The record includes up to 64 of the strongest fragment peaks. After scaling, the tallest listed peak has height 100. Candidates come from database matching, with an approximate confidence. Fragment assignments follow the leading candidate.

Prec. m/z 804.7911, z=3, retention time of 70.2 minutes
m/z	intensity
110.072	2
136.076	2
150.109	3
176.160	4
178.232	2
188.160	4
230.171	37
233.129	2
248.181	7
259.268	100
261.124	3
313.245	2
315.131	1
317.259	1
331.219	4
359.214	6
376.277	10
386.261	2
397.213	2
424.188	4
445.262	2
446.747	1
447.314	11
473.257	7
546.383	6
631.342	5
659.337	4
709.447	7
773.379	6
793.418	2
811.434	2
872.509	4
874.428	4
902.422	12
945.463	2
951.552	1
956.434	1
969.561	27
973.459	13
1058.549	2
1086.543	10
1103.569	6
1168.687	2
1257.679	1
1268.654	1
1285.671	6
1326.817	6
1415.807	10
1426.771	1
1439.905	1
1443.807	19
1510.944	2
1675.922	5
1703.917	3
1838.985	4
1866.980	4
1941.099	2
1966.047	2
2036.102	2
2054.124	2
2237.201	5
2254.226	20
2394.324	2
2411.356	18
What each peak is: 136.076 -> imm Y | 230.171 -> intact tag | 315.131 -> NEA internal | 331.219 -> a1 | 359.214 -> b1 | 376.277 -> y1 | 424.188 -> PYY internal | 445.262 -> a2 | 447.314 -> y2 | 473.257 -> b2 | 546.383 -> y3 | 631.342 -> a3 | 659.337 -> b3 | 709.447 -> y4 | 773.379 -> b4 | 872.509 -> y5 | 874.428 -> a5 | 902.422 -> b5 | 945.463 -> a6 | 956.434 -> b6-NH3 | 969.561 -> y6 | 973.459 -> b6 | 1058.549 -> a7 | 1086.543 -> b7 | 1326.817 -> y7 | 1415.807 -> a8 | 1426.771 -> b8-NH3 | 1439.905 -> y8 | 1443.807 -> b8 | 1510.944 -> y9 | 1675.922 -> a10 | 1703.917 -> b10 | 1838.985 -> a11 | 1866.980 -> b11 | 1966.047 -> b12
Candidate sequences:
- [TMT6plex]-ENWNEALK[TMT6plex]PYYVAK[TMT6plex] | 99%
Modifications: a TMT 6/10/11-plex tag on the N-terminus, a TMT 6/10/11-plex tag on K8 and a TMT 6/10/11-plex tag on K14; Calculated monoisotopic mass: 2411.3458 Da; Precursor error: +2.4 ppm; Cleavages seen: 13 of 13; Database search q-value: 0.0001; Source protein: Uncharacterized sugar epimerase YhfK (yhfK, O07609); Protein positions: 120-133; Taxon: Bacillus subtilis; Residues whose order the peaks leave open: none

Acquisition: This sample is of Bacillus subtilis PY79 origin. Sample details: strain: PY79; material: mature spores; extract: high pH reversed-phase peptide fraction; fraction: 6. Proteins were digested with trypsin. Recorded on Orbitrap Fusion.